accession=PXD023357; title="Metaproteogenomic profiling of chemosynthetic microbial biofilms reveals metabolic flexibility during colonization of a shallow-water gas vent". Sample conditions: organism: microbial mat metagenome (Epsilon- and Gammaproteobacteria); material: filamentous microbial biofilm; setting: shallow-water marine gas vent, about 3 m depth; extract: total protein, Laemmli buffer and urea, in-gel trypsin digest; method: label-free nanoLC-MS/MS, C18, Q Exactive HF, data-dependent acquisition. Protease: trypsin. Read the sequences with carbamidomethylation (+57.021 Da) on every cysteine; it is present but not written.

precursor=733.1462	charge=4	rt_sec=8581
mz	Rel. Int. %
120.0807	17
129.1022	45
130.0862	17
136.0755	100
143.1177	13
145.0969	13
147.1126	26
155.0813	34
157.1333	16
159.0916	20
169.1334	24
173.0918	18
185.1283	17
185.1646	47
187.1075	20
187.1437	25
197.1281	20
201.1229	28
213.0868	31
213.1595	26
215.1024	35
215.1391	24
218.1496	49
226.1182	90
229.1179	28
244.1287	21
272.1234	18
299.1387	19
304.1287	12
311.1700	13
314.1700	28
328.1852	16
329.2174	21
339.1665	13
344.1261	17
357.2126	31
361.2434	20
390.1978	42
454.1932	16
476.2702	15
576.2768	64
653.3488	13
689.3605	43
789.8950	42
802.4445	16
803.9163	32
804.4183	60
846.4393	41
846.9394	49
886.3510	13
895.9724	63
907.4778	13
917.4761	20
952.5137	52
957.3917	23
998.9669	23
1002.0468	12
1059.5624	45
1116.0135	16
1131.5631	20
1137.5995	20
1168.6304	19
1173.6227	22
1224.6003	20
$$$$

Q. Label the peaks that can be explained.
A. 147.1126 [y1 +K], 361.2434 [y3 +TL], 476.2702 [y4 +D], 1168.6304 [y11], 653.3488 [y12++ +H], 789.8950 [y15++ +DSA], 846.4393 [y16++ +L], 895.9724 [y17++ +V], 952.5137 [y18++ +I], 1002.0468 [y19++ +V], 1059.5624 [y20++ +D], 1137.5995 [y22++ +GV], 173.0918 [b2 +AT], 244.1287 [b3 +A], 357.2126 [b4 +L], 129.1022 [y1-H2O], 130.0862 [y1-NH3], 155.0813 [b2-H2O], 226.1182 [b3-H2O], 145.0969 [a2], 329.2174 [a4], 272.1234 [internal GVD], 314.1700 [internal VDV], 328.1852 [internal DVI], 846.9394 [y16++ isotope]

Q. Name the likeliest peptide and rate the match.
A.
#1 ATALVEAGVDVIVLDSAHGHSQGIIDTLK (very high)